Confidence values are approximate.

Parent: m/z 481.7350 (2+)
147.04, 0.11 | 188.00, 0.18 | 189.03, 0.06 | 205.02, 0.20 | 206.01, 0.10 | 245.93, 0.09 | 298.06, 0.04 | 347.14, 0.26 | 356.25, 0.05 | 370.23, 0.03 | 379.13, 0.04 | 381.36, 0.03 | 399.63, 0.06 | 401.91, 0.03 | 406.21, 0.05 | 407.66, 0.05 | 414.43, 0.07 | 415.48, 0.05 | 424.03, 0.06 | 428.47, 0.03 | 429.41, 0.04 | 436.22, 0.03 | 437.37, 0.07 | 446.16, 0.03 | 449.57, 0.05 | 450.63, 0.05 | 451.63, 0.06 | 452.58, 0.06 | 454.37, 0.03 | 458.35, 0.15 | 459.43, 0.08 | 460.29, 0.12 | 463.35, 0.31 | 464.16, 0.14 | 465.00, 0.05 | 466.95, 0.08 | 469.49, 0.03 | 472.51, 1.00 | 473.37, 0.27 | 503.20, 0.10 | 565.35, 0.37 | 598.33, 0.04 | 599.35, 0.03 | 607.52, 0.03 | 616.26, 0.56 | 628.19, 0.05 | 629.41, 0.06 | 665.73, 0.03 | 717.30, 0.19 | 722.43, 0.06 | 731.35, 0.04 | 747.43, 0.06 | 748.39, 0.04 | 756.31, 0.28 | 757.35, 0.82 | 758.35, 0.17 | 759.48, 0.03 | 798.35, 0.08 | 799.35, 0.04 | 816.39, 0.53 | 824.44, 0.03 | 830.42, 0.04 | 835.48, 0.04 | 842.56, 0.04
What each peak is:
m/z 147.04: y1 +Q
m/z 347.14: y3 +TV
m/z 460.29: y4 +I
m/z 503.20: b5
m/z 616.26: b6 +I
m/z 816.39: b8 +TV
m/z 756.31: y7-H2O
m/z 757.35: y7-NH3
m/z 598.33: b6-H2O
m/z 798.35: b8-H2O
m/z 245.93: b3 or y2
m/z 717.30: b7 or y6
m/z 472.51: precursor-H2O^2
m/z 758.35: y7-NH3 M+1
Peptide: MGGEQITVQ
Reliability: fairly confident
Competing matches: none found
Mods: none
Formula: C39H67N11O15S
Error: +1.6 ppm
Share of listed intensity explained: 55%
Bond coverage: 3 of 8
Neutral mass: 961.455 Da
Specificity: one end was not made by the enzyme
Stretches of unproven order: M1-Q5, T7-V8

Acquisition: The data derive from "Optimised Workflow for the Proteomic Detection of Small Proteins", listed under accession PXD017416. Conditions of this sample: organism: Bacillus subtilis; strain: 168 trp+; material: cells; extract: Arg-C digest; method: LTQ Orbitrap Elite, CID. Fragmentation used: CID. Fragment m/z values are accurate only to about 0.5.